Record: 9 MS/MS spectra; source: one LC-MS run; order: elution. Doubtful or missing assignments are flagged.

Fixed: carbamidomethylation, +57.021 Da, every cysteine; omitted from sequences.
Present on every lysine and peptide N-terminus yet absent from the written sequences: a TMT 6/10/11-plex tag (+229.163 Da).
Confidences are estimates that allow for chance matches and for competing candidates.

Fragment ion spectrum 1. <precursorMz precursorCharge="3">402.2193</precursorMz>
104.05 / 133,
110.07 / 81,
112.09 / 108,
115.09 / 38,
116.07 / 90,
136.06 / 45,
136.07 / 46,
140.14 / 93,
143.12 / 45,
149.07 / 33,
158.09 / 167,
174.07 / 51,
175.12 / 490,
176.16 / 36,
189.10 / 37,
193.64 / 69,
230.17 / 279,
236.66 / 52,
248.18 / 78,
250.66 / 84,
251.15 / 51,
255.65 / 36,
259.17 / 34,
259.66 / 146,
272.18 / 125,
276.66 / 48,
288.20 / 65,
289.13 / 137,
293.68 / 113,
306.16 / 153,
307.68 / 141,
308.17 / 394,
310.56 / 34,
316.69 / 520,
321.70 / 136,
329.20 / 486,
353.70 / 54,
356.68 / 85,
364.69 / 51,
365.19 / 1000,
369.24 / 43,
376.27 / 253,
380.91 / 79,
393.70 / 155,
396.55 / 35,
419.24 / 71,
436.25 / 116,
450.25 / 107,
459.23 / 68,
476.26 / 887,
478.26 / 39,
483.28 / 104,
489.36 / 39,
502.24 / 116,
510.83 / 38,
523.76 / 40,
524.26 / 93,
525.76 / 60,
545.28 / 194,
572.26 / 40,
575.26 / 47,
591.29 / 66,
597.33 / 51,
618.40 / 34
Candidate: RNNN[Deamidated]GLMR (almost certain)
Calculated monoisotopic mass: 1203.6345 Da; Mass error: +1.3 ppm; Intensity explained: 50%; Bond coverage: 7 of 7; Source protein: 18 kDa heat shock protein (hsp18, Q03928); Residues: 9-16; Neutral mass: 1203.636 Da; Residues whose order the peaks leave open: none
Annotation: 365.19 [b4++], 476.26 [y4], 175.12 [y1], 230.17 [whole tag], 158.09 [y1-NH3], 393.70 [b5++], 306.16 [y2], 307.68 [b3++], 289.13 [y2-NH3], 104.05 [immonium M], 112.09 [immonium R-NH3], 450.25 [b6++], 483.28 [b2-NH3], 356.68 [b4-NH3++], 250.66 [b2++], 419.24 [y3], 193.64 [b1++], 459.23 [y4-NH3], 591.29 [y5], 597.33 [b3-NH3]

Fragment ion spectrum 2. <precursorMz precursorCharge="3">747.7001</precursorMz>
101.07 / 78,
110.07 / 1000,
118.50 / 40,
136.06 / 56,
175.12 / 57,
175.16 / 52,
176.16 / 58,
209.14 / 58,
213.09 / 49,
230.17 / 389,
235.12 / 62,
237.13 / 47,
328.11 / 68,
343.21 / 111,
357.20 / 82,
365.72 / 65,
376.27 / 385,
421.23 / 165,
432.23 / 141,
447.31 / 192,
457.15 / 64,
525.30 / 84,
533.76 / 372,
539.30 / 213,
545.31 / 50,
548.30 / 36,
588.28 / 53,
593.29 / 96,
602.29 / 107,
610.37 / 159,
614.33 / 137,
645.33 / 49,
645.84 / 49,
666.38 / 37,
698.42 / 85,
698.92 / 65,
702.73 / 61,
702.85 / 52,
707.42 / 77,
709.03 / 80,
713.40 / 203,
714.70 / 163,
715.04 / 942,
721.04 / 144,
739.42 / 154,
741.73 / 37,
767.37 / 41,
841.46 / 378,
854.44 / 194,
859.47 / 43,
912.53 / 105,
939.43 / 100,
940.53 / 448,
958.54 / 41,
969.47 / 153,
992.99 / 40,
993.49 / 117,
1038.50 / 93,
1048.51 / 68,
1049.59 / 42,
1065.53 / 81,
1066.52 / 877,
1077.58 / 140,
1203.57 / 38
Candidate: SDLS[Phospho]VQVHPN[Deamidated]DEYAK (highly likely)
Calculated monoisotopic mass: 2240.0768 Da; Mass error: +0.7 ppm; Intensity explained: 79%; Bond coverage: 11 of 14; Source protein: Phosphohexomutase (pmi, Q97F36); Residues: 90-104; Neutral mass: 2240.078 Da; Residues whose order the peaks leave open: S1-D2, S4-Q6
Annotation: 110.07 [immonium H], 715.04 [prec-H3PO4+++], 1066.52 [y7], 940.53 [b7-H3PO4], 230.17 [whole tag], 376.27 [y1], 841.46 [b6-H3PO4], 533.76 [y7++], 539.30 [b8-H3PO4++], 713.40 [b5-H3PO4], 854.44 [y5], 447.31 [y2], 610.37 [y3], 739.42 [y4], 969.47 [y6], 432.23 [b2], 1077.58 [b8-H3PO4], 614.33 [b4-H3PO4], 602.29 [y8++], 939.43 [b6], 593.29 [y8-H2O++], 1038.50 [b7], 101.07 [immonium Q], 328.11 [int. PN[Deamidated]D], 1048.51 [y7-H2O], 457.15 [int. PN[Deamidated]DE], 235.12 [int. HP], 209.14 [int. VH-CO], 588.28 [b8++], 702.85 [b11-H3PO4++], 545.31 [b3], 213.09 [int. PN[Deamidated]], 645.84 [b10-H3PO4++ isotope], 645.33 [b10-H3PO4++], 237.13 [int. VH], 767.37 [b12-H3PO4++], 1203.57 [y8]

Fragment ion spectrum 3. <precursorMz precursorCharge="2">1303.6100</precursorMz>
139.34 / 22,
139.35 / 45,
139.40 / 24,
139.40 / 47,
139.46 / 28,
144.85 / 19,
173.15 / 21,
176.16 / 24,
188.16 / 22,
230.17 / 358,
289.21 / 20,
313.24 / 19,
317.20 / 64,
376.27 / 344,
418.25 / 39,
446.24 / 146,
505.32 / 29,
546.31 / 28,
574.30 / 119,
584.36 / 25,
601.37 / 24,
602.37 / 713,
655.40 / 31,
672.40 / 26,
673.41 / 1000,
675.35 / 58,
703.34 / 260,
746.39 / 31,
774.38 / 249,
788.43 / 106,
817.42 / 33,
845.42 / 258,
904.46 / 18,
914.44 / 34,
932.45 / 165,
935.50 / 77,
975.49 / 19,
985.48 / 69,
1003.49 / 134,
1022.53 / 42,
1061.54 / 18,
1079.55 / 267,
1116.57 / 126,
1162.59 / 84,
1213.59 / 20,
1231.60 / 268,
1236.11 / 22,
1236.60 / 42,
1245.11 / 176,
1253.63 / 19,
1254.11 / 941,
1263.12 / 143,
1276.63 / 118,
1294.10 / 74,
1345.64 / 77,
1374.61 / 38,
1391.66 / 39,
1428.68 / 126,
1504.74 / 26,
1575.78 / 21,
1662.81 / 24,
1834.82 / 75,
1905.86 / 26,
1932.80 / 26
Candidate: SEQEAASALDNT[Phospho]GSFDAPEK picked at isotope +1 (almost certain)
Calculated monoisotopic mass: 2604.1998 Da; Intensity explained: 90%; Bond coverage: 19 of 19; Source protein: Cell division protein FtsZ (ftsZ, Q97IE9); Residues: 338-357; Neutral mass: 2605.205 Da (M+1 peak); Residues whose order the peaks leave open: none
Annotation: 673.41 [y4], 1254.11 [prec-H3PO4++], 602.37 [y3], 230.17 [whole tag], 376.27 [y1], 1231.60 [b10], 1079.55 [y8], 703.34 [b4], 845.42 [b6], 774.38 [b5], 932.45 [b7], 446.24 [b2], 1003.49 [b8], 1428.68 [b12-H3PO4], 1116.57 [b9], 574.30 [b3], 1276.63 [y10-H3PO4], 788.43 [y5], 1162.59 [y9-H3PO4], 1345.64 [b11], 935.50 [y6], 1834.82 [b16-H3PO4], 1294.10 [prec-H2O++], 985.48 [b8-H2O], 317.20 [b1], 675.35 [a4], 1022.53 [y7], 418.25 [a2], 1391.66 [y11-H3PO4], 1374.61 [y10], 914.44 [b7-H2O], 817.42 [a6], 655.40 [y4-H2O], 746.39 [a5], 505.32 [y2], 546.31 [a3], 1932.80 [b16], 1905.86 [b17-H3PO4], 1504.74 [y12-H3PO4], 584.36 [y3-H2O], 1662.81 [y14-H3PO4], 1575.78 [y13-H3PO4], 289.21 [a1], 1213.59 [b10-H2O], 975.49 [a8], 1061.54 [y8-H2O], 904.46 [a7]

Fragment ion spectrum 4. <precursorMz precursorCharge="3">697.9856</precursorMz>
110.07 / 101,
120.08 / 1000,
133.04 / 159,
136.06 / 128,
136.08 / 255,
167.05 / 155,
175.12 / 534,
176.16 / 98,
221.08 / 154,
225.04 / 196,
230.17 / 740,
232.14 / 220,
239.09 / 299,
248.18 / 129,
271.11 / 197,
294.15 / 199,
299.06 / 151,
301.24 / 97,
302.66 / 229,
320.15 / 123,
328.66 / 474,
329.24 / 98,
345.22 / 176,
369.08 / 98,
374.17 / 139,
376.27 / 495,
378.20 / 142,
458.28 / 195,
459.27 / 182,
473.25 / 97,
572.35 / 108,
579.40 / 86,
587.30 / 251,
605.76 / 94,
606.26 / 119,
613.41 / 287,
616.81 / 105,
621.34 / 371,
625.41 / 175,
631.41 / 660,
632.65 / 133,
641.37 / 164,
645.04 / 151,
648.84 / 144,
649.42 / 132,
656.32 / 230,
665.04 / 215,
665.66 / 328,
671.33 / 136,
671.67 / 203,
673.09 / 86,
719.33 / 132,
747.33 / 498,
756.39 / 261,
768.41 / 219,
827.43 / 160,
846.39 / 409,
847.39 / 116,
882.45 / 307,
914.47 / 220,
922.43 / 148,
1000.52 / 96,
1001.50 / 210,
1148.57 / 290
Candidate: ENNCVFSSAN[Deamidated]S[Phospho]INIGR (highly likely)
Calculated monoisotopic mass: 2090.9295 Da; Mass error: +2.6 ppm; Intensity explained: 40%; Bond coverage: 9 of 15; Source protein: Threonine synthase (thrC, Q97KC0); Residues: 219-234; Neutral mass: 2090.935 Da; Residues whose order the peaks leave open: E1-N2, F6-S11
Annotation: 120.08 [immonium F], 230.17 [whole tag], 175.12 [y1], 747.33 [b4], 846.39 [b5], 1148.57 [y11-H3PO4], 756.39 [y7-H3PO4], 587.30 [b3], 232.14 [y2], 914.47 [y9-H3PO4], 1001.50 [y10-H3PO4], 459.27 [y4], 345.22 [y3], 641.37 [y6-H3PO4], 827.43 [y8-H3PO4], 133.04 [immonium C(cam)], 719.33 [a4], 572.35 [y5], 473.25 [b2]

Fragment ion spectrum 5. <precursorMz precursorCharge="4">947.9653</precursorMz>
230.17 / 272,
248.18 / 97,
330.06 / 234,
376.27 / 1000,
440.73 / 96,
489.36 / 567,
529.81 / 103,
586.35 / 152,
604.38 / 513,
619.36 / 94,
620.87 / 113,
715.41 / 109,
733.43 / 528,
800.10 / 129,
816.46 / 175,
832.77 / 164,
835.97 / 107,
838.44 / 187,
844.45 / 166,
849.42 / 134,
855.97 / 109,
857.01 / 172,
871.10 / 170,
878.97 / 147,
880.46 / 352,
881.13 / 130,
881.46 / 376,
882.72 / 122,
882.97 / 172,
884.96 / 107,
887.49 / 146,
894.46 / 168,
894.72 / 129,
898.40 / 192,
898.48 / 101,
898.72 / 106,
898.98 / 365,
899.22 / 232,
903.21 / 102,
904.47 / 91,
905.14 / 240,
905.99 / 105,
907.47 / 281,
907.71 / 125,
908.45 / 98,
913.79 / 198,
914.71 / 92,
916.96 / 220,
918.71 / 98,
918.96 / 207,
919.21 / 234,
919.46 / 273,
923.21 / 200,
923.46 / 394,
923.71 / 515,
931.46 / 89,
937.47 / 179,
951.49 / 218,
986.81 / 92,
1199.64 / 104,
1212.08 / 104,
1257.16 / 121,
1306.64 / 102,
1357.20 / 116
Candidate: EKVNELS[Phospho]KDIGS[Phospho]ESTEDQAM[Oxidation]EDIK picked at isotope +1 (less likely); EKVNELS[Phospho]KDIGSES[Phospho]TEDQAM[Oxidation]EDIK picked at isotope +1 (less likely); EKVNELS[Phospho]KDIGSEST[Phospho]EDQAM[Oxidation]EDIK picked at isotope +1 (less likely)
Source protein: Alpha-S1-casein (CSN1S1, P02662); Residues: 50-73; Neutral mass: 3787.832 Da (M+1 peak)
Annotation, assuming the first: 376.27 [y1], 489.36 [y2], 733.43 [y4], 923.71 [prec-H3PO4++++ 2nd isotope], 604.38 [y3], 923.46 [prec-H3PO4++++ isotope], 881.46 [y5 isotope], 880.46 [y5], 230.17 [whole tag], 951.49 [y6], 923.21 [prec-H3PO4++++], 816.46 [y5-CH4SO], 857.01 [b9-H3PO4++], 586.35 [b6++], 887.49 [y6-CH4SO], 620.87 [b7-H3PO4++], 715.41 [y4-H2O], 905.99 [b9++], 529.81 [b5++], 440.73 [y5++]

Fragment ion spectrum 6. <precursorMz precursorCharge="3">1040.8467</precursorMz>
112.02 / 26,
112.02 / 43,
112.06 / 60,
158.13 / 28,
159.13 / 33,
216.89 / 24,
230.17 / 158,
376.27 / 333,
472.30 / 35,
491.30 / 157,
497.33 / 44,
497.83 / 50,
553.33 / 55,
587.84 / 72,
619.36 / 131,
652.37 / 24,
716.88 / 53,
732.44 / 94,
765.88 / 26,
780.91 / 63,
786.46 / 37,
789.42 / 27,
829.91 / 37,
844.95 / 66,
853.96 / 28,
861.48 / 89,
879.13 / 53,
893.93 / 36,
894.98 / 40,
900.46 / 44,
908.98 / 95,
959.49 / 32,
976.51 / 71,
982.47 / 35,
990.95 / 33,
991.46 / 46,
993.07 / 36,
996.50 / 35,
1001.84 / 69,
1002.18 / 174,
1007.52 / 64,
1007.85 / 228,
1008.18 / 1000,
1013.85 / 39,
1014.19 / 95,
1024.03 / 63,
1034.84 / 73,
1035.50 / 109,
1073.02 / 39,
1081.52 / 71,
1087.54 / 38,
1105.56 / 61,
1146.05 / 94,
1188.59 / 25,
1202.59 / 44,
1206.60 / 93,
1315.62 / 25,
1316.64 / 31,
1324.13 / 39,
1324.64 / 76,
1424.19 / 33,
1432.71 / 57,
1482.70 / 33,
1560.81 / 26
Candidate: IEKFQ[Deamidated]S[Phospho]EEQQQTEDELQDK (highly likely)
Calculated monoisotopic mass: 3119.5156 Da; Mass error: +0.8 ppm; Intensity explained: 67%; Bond coverage: 13 of 18; Source protein: Beta-casein (CSN2, P02666); Residues: 45-63; Neutral mass: 3119.518 Da; Residues whose order the peaks leave open: I1-E2, K3-Q5, S6-E8
Annotation: 1008.18 [prec-H3PO4+++], 376.27 [y1], 230.17 [whole tag], 491.30 [y2], 619.36 [y3], 908.98 [b11-H3PO4++], 1146.05 [b15-H3PO4++], 732.44 [y4], 1206.60 [y8], 861.48 [y5], 1324.64 [b18-H3PO4++ isotope], 1034.84 [prec-H2O+++], 587.84 [b6-H3PO4++], 976.51 [y6], 1081.52 [b14-H3PO4++], 844.95 [b10-H3PO4++], 780.91 [b9-H3PO4++], 1024.03 [b13-H3PO4++], 1105.56 [y7], 553.33 [b5++], 716.88 [b8-H3PO4++], 1202.59 [b16-H3PO4++], 1324.13 [b18-H3PO4++], 1087.54 [y7-H2O], 829.91 [b9++], 893.93 [b10++], 472.30 [b2], 959.49 [y6-NH3], 1316.64 [y9-H2O], 1560.81 [b9-H3PO4], 765.88 [b8++], 1315.62 [b17++], 1188.59 [y8-H2O], 652.37 [b7-H3PO4++]

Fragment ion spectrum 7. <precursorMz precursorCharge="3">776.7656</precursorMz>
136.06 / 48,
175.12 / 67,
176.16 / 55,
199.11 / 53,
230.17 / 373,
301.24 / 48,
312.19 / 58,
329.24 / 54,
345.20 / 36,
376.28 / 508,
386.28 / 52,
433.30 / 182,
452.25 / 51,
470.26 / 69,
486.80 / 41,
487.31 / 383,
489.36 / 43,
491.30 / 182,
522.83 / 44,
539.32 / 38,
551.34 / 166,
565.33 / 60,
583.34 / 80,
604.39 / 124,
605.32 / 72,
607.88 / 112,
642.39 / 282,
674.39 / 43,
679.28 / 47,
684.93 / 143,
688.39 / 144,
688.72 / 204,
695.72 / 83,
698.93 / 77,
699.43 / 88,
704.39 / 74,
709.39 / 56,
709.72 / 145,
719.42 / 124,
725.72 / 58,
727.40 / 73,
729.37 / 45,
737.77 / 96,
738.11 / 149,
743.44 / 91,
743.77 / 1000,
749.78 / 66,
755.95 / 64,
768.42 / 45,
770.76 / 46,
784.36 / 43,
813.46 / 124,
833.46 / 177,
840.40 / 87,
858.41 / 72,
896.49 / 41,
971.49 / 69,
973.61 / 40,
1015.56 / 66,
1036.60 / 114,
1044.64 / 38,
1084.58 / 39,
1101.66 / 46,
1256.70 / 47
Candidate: KALSDAGLS[Phospho]INDIDK picked at isotope +1 (almost certain)
Calculated monoisotopic mass: 2326.2754 Da; Intensity explained: 57%; Bond coverage: 10 of 14; Source protein: Chaperone protein DnaK (dnaK, P30721); Residues: 294-308; Neutral mass: 2327.275 Da (M+1 peak); Residues whose order the peaks leave open: K1-L3, S4-D5, S9-I10
Annotation: 743.77 [prec-H3PO4+++], 376.28 [y1], 487.31 [b5++], 230.17 [whole tag], 642.39 [b9-H3PO4++], 491.30 [y2], 833.46 [y5], 551.34 [b7++], 719.42 [y4], 604.39 [y3], 813.46 [b12-H3PO4++], 607.88 [b8++], 699.43 [b10-H3PO4++ isotope], 698.93 [b10-H3PO4++], 1015.56 [y7-H3PO4], 755.95 [b11-H3PO4++], 386.28 [b3++], 1256.70 [y10-H3PO4], 770.76 [prec-NH3+++], 1101.66 [b7], 522.83 [b6++], 973.61 [b5], 1044.64 [b6]

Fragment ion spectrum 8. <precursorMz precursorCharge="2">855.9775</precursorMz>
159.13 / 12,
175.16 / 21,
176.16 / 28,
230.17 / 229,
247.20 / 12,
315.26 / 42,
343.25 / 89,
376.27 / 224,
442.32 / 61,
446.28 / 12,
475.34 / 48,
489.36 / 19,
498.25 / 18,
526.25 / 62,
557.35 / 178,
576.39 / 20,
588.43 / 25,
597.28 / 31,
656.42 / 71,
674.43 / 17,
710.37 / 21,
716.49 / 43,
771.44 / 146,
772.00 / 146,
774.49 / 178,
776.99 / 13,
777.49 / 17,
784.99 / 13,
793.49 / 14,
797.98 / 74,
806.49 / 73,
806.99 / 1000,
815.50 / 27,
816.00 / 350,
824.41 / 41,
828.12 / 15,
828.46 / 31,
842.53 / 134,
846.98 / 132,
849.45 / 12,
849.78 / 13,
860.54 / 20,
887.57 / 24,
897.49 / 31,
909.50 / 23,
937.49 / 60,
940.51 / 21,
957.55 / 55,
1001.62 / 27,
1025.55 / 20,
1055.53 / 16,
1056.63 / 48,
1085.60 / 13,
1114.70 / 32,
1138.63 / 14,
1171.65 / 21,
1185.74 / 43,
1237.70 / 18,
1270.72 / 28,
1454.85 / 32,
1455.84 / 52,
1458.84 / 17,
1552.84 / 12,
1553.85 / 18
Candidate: IVDVN[Deamidated]GS[Phospho]QLVK (highly likely)
Calculated monoisotopic mass: 1709.9370 Da; Mass error: +2.0 ppm; Intensity explained: 59%; Bond coverage: 9 of 10; Source protein: Glyceraldehyde-3-phosphate dehydrogenase (gap, O52631); Residues: 297-307; Neutral mass: 1709.940 Da; Residues whose order the peaks leave open: G6-S7
Annotation: 806.99 [prec-H3PO4++], 230.17 [whole tag], 376.27 [y1], 557.35 [b3], 771.44 [b5], 842.53 [y6-H3PO4], 343.25 [b1], 656.42 [b4], 442.32 [b2], 957.55 [y7-H3PO4], 1056.63 [y8-H3PO4], 475.34 [y2], 716.49 [y4], 315.26 [a1], 897.49 [b7-H3PO4], 1270.72 [y10-H3PO4], 588.43 [y3], 940.51 [y6], 1171.65 [y9-H3PO4], 1025.55 [b8-H3PO4], 1237.70 [b10-H3PO4], 1055.53 [y7], 1138.63 [b9-H3PO4]

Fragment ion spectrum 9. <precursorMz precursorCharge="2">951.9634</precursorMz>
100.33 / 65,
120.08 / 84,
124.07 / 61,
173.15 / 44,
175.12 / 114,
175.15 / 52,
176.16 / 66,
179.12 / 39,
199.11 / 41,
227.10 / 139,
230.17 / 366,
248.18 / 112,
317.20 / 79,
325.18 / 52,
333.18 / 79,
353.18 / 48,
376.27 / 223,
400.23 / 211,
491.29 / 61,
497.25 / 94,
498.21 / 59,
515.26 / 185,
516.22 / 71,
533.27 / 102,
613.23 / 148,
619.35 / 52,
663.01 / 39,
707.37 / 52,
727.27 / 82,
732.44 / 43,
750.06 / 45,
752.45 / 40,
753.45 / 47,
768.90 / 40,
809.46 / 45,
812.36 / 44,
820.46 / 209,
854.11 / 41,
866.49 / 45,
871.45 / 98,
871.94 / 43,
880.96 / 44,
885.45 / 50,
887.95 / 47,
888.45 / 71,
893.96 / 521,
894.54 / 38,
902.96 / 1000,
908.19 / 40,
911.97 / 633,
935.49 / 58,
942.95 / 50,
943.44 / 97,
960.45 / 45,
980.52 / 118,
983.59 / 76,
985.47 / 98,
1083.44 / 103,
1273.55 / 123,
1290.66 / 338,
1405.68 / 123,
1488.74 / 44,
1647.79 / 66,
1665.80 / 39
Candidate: ST[Phospho]N[Deamidated]NLQDIFLNSAR (more likely than not)
Neutral mass: 1901.912 Da
Annotation: 902.96 [prec-H3PO4++], 230.17 [whole tag], 1290.66 [y11], 400.23 [b2-H3PO4], 820.46 [y7], 515.26 [b3-H3PO4], 613.23 [b3], 1405.68 [y12], 175.12 [y1], 1083.44 [b7], 985.47 [b7-H3PO4], 943.44 [prec-NH3++], 120.08 [immonium F], 727.27 [b4], 333.18 [y3], 317.20 [b1], 498.21 [b2], 935.49 [y8], 707.37 [y6], 1488.74 [y13-H3PO4]

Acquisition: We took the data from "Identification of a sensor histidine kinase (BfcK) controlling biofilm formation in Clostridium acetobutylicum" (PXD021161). The sample is from Clostridium acetobutylicum. Phosphoproteomic comparison of Clostridium acetobutylicum strains, including a histidine kinase (bfcK) disruptant that loses biofilm formation, grown in P2 medium. Cells were sampled at 12 h (exponential) and 36 h (solventogenesis) and analysed by TMT-labelled proteomics and phosphoproteomics. Experimental condition: medium: P2 fermentation medium. The proteins underwent trypsin digestion. How were the spectra acquired? On Q Exactive, using HCD.